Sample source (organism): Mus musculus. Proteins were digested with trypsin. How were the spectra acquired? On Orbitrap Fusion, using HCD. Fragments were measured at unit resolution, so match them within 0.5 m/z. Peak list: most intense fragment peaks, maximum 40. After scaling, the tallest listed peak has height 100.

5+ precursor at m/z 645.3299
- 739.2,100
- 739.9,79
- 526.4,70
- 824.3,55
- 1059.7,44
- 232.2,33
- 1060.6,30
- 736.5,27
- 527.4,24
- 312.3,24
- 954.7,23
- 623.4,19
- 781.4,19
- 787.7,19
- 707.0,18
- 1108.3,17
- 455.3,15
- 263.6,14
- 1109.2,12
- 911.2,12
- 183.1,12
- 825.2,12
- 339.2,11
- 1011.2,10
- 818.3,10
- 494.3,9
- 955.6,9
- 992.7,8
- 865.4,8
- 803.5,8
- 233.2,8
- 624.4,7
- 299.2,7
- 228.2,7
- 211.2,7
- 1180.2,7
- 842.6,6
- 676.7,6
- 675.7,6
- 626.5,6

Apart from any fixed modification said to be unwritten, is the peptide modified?
No modifications to list.

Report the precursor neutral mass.
The m/z less the proton mass (1.00728), all multiplied by 5, is 3221.613 Da.

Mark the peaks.
232.2	y2
494.3	y4
865.4	y7
842.6	y14^2+
911.2	y15^2+
1011.2	y17^2+
1059.7	y18^2+
707.0	y18^3+
1108.3	y19^2+
739.2	y19^3+
228.2	b2
455.3	b4
526.4	b5
263.6	b5^2+
736.5	b7
211.2	b2-NH3
339.2	b3-NH3
312.3	b6^2+ or y5^2+
623.4	y5 or b6
954.7	y16^2+ or b18-H2O^2+
527.4	b5 iso1

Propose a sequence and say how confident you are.
KVQVAPLQGSPPLSHDDRGFEVIEEFDGR
Reliability: very strong

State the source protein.
Tight junction protein 2 (Tjp2, Q9Z0U1), residues 98 to 126.

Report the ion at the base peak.
m/z 739.2 is labelled y19^3+, which refers to the last 19 residues (PPLSHDDRGFEVIEEFDGR), charge 3+.

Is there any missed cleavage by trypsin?
Total missed: 2 (after K1 and R18).